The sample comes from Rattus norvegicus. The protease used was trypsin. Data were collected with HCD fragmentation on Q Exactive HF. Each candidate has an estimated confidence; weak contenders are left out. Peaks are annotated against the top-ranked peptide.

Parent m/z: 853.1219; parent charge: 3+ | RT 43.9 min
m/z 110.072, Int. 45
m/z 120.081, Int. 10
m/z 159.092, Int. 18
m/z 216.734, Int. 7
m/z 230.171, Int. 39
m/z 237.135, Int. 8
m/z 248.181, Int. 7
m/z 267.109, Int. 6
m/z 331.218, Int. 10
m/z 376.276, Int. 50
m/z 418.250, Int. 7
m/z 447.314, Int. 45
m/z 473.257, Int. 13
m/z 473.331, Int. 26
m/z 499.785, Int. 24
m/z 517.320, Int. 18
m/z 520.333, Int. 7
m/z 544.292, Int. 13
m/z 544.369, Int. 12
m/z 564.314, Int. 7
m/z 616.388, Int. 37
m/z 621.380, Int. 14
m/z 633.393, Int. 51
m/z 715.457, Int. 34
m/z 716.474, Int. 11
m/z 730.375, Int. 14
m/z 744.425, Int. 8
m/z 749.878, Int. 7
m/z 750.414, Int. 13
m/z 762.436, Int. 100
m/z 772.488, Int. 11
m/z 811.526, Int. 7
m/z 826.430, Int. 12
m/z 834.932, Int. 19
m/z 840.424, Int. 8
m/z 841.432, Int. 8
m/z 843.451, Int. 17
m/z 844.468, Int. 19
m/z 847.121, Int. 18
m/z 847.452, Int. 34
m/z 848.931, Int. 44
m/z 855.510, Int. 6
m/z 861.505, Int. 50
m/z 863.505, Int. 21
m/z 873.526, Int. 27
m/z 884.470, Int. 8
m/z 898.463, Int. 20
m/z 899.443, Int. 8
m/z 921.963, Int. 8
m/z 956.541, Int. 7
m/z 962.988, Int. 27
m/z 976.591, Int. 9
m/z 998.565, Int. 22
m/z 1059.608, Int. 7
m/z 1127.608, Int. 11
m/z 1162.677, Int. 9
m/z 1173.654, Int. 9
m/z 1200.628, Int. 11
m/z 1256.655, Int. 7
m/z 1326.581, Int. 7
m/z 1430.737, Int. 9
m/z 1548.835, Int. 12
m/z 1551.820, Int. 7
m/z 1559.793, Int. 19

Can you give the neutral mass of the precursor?
The neutral mass is 2556.344 Da, from (m/z − 1.00728) × 3.

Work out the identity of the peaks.
y1 376.276
y2 447.314
y3 633.393
y4 762.436
y5 861.505
y6 998.565
y6(2+) 499.785
y7 1127.608
y8 1256.655
y10(2+) 749.878
y13(2+) 921.963
b1 331.218
b2 418.250
b3 517.320
b4 616.388
b5 715.457
b7 873.526
b8 1059.608
b9 1173.654
b12 1559.793
b13(2+) 848.931
b14(2+) 898.463
b15(2+) 962.988
y4-H2O 744.425
b7-H2O 855.510
b13-NH3(2+) 840.424
prec-H2O(3+) 847.121
prec-NH3(3+) 847.452
int. HV 237.135
int. EH 267.109
imm. H 110.072
imm. W 159.092
intact tag 230.171

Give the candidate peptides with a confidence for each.
[TMT6plex]-TSVVVGTWNQEEHVEWAK[TMT6plex] (firm, 99%)